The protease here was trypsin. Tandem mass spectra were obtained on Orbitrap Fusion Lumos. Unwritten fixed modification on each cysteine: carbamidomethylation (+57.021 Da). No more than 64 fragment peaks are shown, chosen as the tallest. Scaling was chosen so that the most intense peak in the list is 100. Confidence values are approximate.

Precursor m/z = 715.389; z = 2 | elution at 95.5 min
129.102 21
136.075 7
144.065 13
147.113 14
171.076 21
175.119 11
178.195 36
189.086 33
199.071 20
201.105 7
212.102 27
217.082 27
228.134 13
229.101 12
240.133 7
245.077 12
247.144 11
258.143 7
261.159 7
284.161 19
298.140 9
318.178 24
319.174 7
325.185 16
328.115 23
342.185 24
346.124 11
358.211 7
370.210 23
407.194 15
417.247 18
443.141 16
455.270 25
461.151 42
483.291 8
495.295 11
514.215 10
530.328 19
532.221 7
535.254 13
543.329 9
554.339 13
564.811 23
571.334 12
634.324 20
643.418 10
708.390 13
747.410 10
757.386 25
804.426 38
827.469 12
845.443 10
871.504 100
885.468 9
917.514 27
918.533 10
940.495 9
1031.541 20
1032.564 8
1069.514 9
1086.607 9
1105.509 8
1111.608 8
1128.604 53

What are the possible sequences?
STLPNLGLVQMEK
Assignment confidence: almost certain

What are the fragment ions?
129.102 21 y1-H2O
136.075 7 ?
144.065 13 ?
147.113 14 y1
171.076 21 b2-H2O
175.119 11 ?
178.195 36 ?
189.086 33 b2
199.071 20 ?
201.105 7 ?
212.102 27 ?
217.082 27 ?
228.134 13 ?
229.101 12 ?
240.133 7 ?
245.077 12 ?
247.144 11 ?
258.143 7 y2-H2O
261.159 7 ?
284.161 19 b3-H2O
298.140 9 ?
318.178 24 ?
319.174 7 ?
325.185 16 internal LPN
328.115 23 ?
342.185 24 ?
346.124 11 ?
358.211 7 ?
370.210 23 ?
407.194 15 y3
417.247 18 ?
443.141 16 ?
455.270 25 ?
461.151 42 ?
483.291 8 ?
495.295 11 internal PNLGL
514.215 10 ?
530.328 19 ?
532.221 7 ?
535.254 13 y4
543.329 9 ?
554.339 13 ?
564.811 23 y10²⁺
571.334 12 ?
634.324 20 y5
643.418 10 ?
708.390 13 ?
747.410 10 y6
757.386 25 ?
804.426 38 y7
827.469 12 ?
845.443 10 ?
871.504 100 ?
885.468 9 ?
917.514 27 y8
918.533 10 ?
940.495 9 ?
1031.541 20 y9
1032.564 8 ?
1069.514 9 ?
1086.607 9 ?
1105.509 8 ?
1111.608 8 ?
1128.604 53 y10

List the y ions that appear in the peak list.
y1, y3, y4, y5, y6, y7, y8, y9 and y10.

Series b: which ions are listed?
b2.

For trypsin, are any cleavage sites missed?
None were missed.